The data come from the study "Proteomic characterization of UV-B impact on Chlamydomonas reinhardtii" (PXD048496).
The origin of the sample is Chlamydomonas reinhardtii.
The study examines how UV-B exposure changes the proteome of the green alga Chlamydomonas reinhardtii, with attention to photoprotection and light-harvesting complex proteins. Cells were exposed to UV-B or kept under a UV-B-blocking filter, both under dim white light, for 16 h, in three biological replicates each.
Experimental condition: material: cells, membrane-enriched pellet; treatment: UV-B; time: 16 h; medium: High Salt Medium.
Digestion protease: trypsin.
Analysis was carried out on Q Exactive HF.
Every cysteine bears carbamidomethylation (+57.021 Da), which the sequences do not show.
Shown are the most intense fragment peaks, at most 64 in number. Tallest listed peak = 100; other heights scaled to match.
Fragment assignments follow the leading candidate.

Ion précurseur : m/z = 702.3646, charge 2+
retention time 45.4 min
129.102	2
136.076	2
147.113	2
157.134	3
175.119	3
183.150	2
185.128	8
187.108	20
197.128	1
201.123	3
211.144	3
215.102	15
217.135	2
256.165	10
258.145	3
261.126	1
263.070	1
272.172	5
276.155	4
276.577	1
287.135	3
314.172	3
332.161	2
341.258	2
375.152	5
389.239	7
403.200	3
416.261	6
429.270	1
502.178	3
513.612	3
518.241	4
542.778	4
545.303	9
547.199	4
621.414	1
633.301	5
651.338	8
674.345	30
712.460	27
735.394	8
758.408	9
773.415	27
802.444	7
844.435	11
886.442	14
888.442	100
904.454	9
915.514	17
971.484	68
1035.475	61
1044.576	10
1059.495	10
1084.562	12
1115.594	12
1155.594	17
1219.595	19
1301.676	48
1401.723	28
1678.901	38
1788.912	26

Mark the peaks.
175.119 y1 +R
416.261 y4 +GAL
545.303 y5 +E
674.345 y6 +E
773.415 y7 +V
888.442 y8 +D
1035.475 y9 +M[Oxidation]
518.241 y9++
1219.595 y11 +AL
185.128 b2 +LA
256.165 b3 +A
1084.562 y10-CH4SO
1155.594 y11-CH4SO
157.134 a2
332.161 int ALM[Oxidation]
403.200 int AALM[Oxidation]

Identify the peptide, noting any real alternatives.
1. LAALM[Oxidation]DVEEGALR | 99%
Apparently also in the isolation window: DVVTGDTLCDDKAPIILEK, 3+, precursor 701.36. Ions: y1 147.113, b2 215.102, y2 276.155, b3 314.172, y3 389.239, y6 712.460, y11 1301.676, y16 1788.912